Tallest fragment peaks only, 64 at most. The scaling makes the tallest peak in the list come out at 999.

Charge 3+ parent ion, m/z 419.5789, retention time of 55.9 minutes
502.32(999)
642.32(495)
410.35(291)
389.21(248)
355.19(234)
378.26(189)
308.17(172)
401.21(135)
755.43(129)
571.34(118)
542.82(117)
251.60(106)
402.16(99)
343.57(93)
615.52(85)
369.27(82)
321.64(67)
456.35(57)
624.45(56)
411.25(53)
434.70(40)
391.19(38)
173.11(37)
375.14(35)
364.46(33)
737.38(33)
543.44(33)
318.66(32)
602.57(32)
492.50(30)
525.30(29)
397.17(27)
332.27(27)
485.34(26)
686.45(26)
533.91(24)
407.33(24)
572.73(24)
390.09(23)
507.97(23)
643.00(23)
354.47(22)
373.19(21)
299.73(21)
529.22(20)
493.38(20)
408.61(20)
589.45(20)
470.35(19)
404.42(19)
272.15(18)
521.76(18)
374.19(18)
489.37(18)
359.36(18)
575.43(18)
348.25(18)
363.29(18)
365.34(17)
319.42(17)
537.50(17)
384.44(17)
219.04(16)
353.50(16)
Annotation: 389.21 (y3), 502.32 (y4), 251.60 (y4++), 615.52 (y5), 308.17 (y5++), 686.45 (y6), 343.57 (y6++), 401.21 (y7++), 542.82 (y10++), 173.11 (b2), 456.35 (b5), 571.34 (b6), 642.32 (b7), 755.43 (b8), 378.26 (b8++), 369.27 (b8-H2O++), 390.09 (y3 M+1)
Suggested sequence: TAVAIDAIINQK, probability 99%
PTMs: none | Molecular formula: C55H97N15O18 | Error: +1.0 ppm | Bonds covered: 6 of 11 | Precursor neutral mass: 1255.715 Da | Order not shown by the fragments: T1-A2, V3-I5, N10-K12

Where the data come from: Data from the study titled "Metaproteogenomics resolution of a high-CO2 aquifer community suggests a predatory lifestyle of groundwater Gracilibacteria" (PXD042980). Metaproteogenomics of a high-CO2 cold-water geyser groundwater community enriched in Gracilibacteria, sampled over a 12-day time series. Groundwater was sequentially filtered onto 0.2-µm and 0.1-µm filters; metaproteomes were measured for a time series of 0.2-µm filters, pooled size fractions and a bulk 0.1-µm filter to infer Gracilibacteria lifestyle from expressed proteins. Sample conditions: organism: groundwater microbial community; material: filtered groundwater biomass; setting: high-CO2 cold-water geyser groundwater; extract: SDS protein extract, in-gel tryptic digest. Protein cleavage by trypsin. Data were collected with CID fragmentation on LTQ Orbitrap Elite. Fragment masses are of low resolution, good to about 0.5 m/z.